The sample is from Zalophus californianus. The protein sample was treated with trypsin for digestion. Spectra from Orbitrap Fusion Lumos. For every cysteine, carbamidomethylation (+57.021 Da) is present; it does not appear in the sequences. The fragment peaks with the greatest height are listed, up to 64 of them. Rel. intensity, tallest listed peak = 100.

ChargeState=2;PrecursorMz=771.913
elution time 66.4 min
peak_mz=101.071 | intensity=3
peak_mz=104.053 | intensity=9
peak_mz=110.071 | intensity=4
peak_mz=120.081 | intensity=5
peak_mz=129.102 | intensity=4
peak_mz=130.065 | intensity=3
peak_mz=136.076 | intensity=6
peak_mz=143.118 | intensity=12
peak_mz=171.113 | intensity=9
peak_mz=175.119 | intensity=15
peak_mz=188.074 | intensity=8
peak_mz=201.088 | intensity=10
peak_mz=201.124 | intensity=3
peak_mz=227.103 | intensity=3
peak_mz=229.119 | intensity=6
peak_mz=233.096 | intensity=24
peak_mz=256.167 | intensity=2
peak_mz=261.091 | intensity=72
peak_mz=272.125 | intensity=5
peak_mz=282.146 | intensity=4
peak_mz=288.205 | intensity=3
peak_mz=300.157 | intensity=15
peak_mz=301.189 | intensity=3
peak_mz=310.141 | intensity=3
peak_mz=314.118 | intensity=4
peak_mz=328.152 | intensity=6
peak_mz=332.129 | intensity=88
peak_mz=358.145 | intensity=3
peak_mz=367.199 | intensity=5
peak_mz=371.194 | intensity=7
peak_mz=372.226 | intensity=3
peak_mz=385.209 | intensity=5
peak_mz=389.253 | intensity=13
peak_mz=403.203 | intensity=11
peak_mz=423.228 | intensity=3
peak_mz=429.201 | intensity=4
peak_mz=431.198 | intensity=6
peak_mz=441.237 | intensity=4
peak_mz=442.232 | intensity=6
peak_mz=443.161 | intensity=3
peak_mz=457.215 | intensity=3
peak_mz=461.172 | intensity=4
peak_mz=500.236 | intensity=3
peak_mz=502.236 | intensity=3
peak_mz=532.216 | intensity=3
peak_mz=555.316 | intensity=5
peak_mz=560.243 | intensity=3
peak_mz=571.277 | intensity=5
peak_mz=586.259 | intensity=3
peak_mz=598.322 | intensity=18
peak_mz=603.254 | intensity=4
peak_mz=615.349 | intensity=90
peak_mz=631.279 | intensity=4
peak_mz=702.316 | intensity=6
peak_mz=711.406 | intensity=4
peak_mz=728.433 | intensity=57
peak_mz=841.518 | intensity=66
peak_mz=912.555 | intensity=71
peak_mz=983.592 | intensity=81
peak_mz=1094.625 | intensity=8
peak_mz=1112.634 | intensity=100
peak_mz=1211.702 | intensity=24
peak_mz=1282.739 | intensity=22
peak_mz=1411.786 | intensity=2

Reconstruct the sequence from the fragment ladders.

For the precursor at m/z 771.913 in charge state 2+, the neutral mass is 1541.811 Da.

y-ion series, C-terminus onward, starting at 19.018 (water plus a proton):
y1 175.119: +156.101 = R
y2 288.205: +113.086 = L/I
y3 389.253: +101.048 = T
y5 615.349: +226.096 = possibly E + P
y6 728.433: +113.084 = L/I
y7 841.518: +113.085 = L/I
y8 912.555: +71.037 = A
y9 983.592: +71.037 = A
y10 1112.634: +129.042 = E
y11 1211.702: +99.068 = V
y12 1282.739: +71.037 = A
y13 1411.786: +129.047 = E
From the last y ion up to MH+: 131.03 = M

b series, read from the N-terminus, beginning at a proton (1.007):
b2 261.091: +260.084 = possibly E + M
b3 332.129: +71.038 = A
b4 431.198: +99.069 = V
b5 560.243: +129.045 = E
b6 631.279: +71.036 = A
b7 702.316: +71.037 = A

Reading, N- to C-terminus: MEAVEAALL(226.096 Da)TLR (unresolved stretches are given as masses). Read L as L or I.

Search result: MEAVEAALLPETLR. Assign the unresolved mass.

226.096: PE, 226.095 by calculation
The peptide's calculated mass is 1541.812 Da.

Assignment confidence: almost certain
Fragment ions: M immonium at 104.053; internal AV-CO at 143.118; internal AV at 171.113; y1 at 175.119; internal EA at 201.088; internal VE-CO at 201.124; internal PE at 227.103; internal VE at 229.119; a2 at 233.096; internal AAL at 256.167; b2 at 261.091; internal EAA at 272.125; internal EAV-H2O at 282.146; y2 at 288.205; internal EAV at 300.157; internal PET-H2O at 310.141; b3-H2O at 314.118; internal PET at 328.152; b3 at 332.129; internal AVEA at 371.194; y3-NH3 at 372.226; internal EAAL at 385.209; y3 at 389.253; a4 at 403.203; internal EAVE at 429.201; b4 at 431.198; internal LPET at 441.237; b5 at 560.243; y5-NH3 at 598.322; y5 at 615.349; b6 at 631.279; b7 at 702.316; y6-NH3 at 711.406; y6 at 728.433; y7 at 841.518; y8 at 912.555; y9 at 983.592; y10-H2O at 1094.625; y10 at 1112.634; y11 at 1211.702; y12 at 1282.739; y13 at 1411.786